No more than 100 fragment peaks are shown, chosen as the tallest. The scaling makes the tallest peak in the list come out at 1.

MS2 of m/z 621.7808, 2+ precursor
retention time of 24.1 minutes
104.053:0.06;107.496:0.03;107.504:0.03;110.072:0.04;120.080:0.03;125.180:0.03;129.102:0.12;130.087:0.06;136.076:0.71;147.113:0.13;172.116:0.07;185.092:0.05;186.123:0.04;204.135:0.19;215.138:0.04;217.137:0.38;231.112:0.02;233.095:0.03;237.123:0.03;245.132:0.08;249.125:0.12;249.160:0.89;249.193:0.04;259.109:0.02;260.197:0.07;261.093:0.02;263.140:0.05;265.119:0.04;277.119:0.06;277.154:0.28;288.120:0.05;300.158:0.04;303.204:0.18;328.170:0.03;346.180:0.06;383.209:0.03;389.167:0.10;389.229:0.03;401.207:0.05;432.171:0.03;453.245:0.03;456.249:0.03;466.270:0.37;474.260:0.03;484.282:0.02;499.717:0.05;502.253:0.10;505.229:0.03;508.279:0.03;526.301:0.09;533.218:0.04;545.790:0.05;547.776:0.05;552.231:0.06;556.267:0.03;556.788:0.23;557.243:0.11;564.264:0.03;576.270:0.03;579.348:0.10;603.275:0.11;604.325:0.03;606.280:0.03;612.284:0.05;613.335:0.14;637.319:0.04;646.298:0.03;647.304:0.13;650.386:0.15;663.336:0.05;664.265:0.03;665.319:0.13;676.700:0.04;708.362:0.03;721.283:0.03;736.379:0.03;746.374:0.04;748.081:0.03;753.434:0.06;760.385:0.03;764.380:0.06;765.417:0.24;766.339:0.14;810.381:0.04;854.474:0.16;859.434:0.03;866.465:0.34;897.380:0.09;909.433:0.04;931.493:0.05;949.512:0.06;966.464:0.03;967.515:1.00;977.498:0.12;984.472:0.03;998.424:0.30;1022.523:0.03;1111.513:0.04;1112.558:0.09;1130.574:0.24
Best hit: MLTMYHMGMK
Probability: 95%
Other possibilities: none found
Formula: C53H87N13O13S4; Calculated mass: 1241.5429 Da; Explained intensity: 24%; Backbone bonds with an ion: 6 of 9; Protein match: Metallo-beta-lactamase domain-containing protein (MMP1343, Q6LXK7); Species: Methanococcus maripaludis; Order taken from the database: H6-M9
Peak identities: 147.113: y1, 603.275: y5, 766.339: y6, 897.380: y7, 998.424: y8, 499.717: y8(2+), 1111.513: y9, 245.132: b2, 346.180: b3, 129.102: y1-H2O, 130.087: y1-NH3, 328.170: b3-H2O, 217.137: a2, 432.171: MYH internal, 533.218: TMYH internal, 104.053: Imm-M, 110.072: Imm-H, 136.076: Imm-Y
Another precursor seems to contribute: IYTTDAIYVGK (2+, m/z 622.33): 204.135: y2, 277.154: b2, 303.204: y3, 466.270: y4, 579.348: y5, 650.386: y6, 665.319: b6, 765.417: y7, 866.465: y8, 967.515: y9, 1130.574: y10

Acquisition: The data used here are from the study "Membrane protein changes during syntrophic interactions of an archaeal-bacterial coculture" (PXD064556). Species listed for the study: Nitratidesulfovibrio vulgaris str. Hildenborough and Methanococcus maripaludis S2. The sample: treatment: monoculture; material: whole cells; medium: CCMA medium, anaerobic, 37 °C; time: stationary phase. Proteolytic enzyme: trypsin. How were the spectra acquired? On Orbitrap Exploris 480, using HCD.